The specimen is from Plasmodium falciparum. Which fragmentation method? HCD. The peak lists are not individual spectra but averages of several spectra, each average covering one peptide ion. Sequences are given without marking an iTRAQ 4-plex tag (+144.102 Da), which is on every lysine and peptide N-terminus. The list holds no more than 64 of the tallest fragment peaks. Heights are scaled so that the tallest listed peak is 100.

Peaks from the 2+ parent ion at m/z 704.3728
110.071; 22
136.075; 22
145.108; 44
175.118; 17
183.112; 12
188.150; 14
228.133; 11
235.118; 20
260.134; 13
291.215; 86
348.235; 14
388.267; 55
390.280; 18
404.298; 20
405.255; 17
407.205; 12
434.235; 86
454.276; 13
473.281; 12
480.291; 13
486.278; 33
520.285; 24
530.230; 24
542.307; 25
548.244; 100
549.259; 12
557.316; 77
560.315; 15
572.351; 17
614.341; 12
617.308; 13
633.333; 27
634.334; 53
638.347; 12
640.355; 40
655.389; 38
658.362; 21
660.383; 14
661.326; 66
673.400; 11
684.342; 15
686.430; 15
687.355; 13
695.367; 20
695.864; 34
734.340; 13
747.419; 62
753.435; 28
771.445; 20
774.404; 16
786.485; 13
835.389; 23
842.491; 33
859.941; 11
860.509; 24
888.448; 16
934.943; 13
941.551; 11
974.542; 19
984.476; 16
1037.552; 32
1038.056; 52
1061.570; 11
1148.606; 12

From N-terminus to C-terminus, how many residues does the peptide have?
Number of residues: 11.

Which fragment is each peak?
intact tag at 145.108 | y1+ at 175.118 | b1+ at 260.134 | y3+ at 407.205 | y4+ at 520.285 | b4-H2O+ at 530.230 | b4+ at 548.244 | y5-NH3+ at 617.308 | a5+ at 633.333 | y5+ at 634.334 | b5+ at 661.326 | prec-H2O++ at 695.367 | prec-NH3++ at 695.864 | y6+ at 747.419 | b6+ at 774.404 | y7-H2O+ at 842.491 | y7+ at 860.509 | b7+ at 888.448 | y8+ at 974.542 | y9+ at 1061.570 | y10+ at 1148.606

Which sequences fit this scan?
DSSNIINLTMR (very strong, 99%)

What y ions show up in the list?
y1, y3, y4, y5, y6, y7, y8, y9 and y10.

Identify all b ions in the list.
b1, b4, b5, b6 and b7.

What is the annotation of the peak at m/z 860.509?
That's y7+ at m/z 860.509, in other words the last 7 residues (IINLTMR), charge 1+.